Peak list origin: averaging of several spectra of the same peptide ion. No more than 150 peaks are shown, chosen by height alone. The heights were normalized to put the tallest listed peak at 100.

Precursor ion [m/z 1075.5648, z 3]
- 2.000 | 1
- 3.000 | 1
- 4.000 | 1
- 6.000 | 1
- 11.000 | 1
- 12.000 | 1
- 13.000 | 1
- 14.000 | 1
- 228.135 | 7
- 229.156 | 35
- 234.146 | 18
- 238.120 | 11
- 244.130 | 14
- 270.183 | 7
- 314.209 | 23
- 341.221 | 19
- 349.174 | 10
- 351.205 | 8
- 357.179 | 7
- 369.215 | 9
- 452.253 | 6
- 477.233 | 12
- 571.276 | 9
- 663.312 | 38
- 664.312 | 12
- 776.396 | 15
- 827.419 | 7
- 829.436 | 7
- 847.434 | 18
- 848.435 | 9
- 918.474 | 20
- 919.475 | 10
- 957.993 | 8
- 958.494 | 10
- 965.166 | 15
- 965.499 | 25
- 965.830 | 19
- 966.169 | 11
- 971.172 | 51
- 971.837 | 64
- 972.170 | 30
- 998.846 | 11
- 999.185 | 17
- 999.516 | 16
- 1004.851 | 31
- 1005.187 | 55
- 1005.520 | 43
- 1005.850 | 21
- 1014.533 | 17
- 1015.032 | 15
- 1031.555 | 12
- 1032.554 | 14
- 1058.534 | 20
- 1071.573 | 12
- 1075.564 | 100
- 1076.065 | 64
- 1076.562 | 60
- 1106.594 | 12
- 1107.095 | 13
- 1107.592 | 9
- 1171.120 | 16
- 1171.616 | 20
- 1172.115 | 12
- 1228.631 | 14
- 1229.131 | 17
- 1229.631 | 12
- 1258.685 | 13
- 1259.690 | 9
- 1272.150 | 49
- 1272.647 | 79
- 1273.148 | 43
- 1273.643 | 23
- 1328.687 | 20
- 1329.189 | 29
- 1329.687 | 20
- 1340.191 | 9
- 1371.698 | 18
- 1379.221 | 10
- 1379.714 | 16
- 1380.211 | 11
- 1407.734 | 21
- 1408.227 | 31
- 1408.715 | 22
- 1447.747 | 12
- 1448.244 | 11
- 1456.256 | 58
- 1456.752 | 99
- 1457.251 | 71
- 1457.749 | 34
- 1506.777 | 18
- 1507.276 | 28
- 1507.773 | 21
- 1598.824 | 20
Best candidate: IVTPGTISDEALLQERQDNLLAAIWQDSK (99%)
Mods: none
Chemical formula: C141H230N38O48
Explained intensity: 75%
Bonds covered: 21 of 28
From protein: DNA mismatch repair protein MutS (mutS, P23909)
Position in protein: 113-141
Protein's organism: Escherichia coli
Order not shown by the fragments: I1-V2, A11-L12, Q14-E15, R16-D18, N19-L20, S28-K29
Interpreted peaks:
ion	m/z
precursor+++	1075.564
y26++ 13C	1456.752
y22++ 13C	1272.647
y26++ 13C2	1457.251
y26++	1456.256
y27+++ 13C	1005.187
y26+++	971.172
y22++	1272.150
y27+++ 13C2	1005.520
y22++ 13C2	1273.148
y5+	663.312
y26++ 13C3	1457.749
y27+++	1004.851
y25++ 13C	1408.227
y23++ 13C	1329.189
y27++ 13C	1507.276
b3+	314.209
y22++ 13C3	1273.643
y25++ 13C2	1408.715
y27++ 13C2	1507.773
y25++	1407.734
y27+++ 13C3	1005.850
y8+	918.474
y23++	1328.687
y20++ 13C	1171.616
y23++ 13C2	1329.687
int. NLL	341.221
y2+	234.146
y7+	847.434
y27++	1506.777
y17++	1014.533
y21++ 13C	1229.131
y24++ 13C	1379.714
y20++	1171.120
y17++ 13C	1015.032
y6+	776.396
y9+ 13C	1032.554
y21++	1228.631
y11+	1258.685
y19++ 13C	1107.095
y9+	1031.555
y20++ 13C2	1172.115
y19++	1106.594
y26-NH3++	1447.747
y5+ 13C	664.312
y21++ 13C2	1229.631
y4+	477.233
y26-NH3++ 13C	1448.244
y24++ 13C2	1380.211
y24++	1379.221
y8+ 13C	919.475
y3+	349.174
y16++ 13C	958.494
int. PGTI	369.215
y11+ 13C	1259.690
y19++ 13C2	1107.592
y7+ 13C	848.435
int. PGTISD	571.276
y16++	957.993
int. TPGT	357.179
int. NL	228.135
y14++	829.436

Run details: Biological source: Escherichia coli. Note that fragmentation was by HCD.